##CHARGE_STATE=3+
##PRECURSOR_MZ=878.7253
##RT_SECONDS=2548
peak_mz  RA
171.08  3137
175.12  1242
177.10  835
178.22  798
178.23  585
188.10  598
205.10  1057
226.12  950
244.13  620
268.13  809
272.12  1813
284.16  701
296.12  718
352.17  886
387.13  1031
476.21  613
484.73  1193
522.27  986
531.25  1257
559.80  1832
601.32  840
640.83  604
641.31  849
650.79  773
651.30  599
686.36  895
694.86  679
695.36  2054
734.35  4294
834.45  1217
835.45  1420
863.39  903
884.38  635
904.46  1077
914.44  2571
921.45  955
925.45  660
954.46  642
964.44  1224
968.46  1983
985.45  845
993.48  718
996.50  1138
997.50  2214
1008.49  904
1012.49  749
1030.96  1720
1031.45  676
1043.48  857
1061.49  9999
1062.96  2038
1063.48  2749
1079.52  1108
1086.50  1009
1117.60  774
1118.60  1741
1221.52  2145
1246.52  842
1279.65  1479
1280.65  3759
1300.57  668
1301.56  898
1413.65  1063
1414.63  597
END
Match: ALKGEGWGDPC(+57.02)ELC(+57.02)PTEPDEAFR
Probability: 0.90
Elemental formula: C113H168N30O39S2 | Theoretical neutral mass: 2633.1526 Da | Precursor error: +0.5 ppm | Matched intensity: 35% | Backbone bonds with an ion: 9 of 22 | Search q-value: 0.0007 | Cleavage: one end was not made by the enzyme
Fragment matches: y1 at 175.12, int(PC(+57.02)E) at 387.13, y4 at 522.27, y9++ at 531.25, b12++ at 650.79, y6 at 734.35, y7 at 863.39, b9 at 914.44, y8 at 964.44, b10-H2O at 993.48, y9-H2O at 1043.48, y9 at 1061.49, y10 at 1221.52, b12 at 1300.57, b12 isotope at 1301.56, b13 at 1413.65

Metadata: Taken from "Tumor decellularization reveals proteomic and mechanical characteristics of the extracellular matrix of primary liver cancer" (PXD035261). Sampled organism(s): Homo sapiens. Protease: trypsin. Fragmentation by HCD; spectra measured on Orbitrap Fusion Lumos.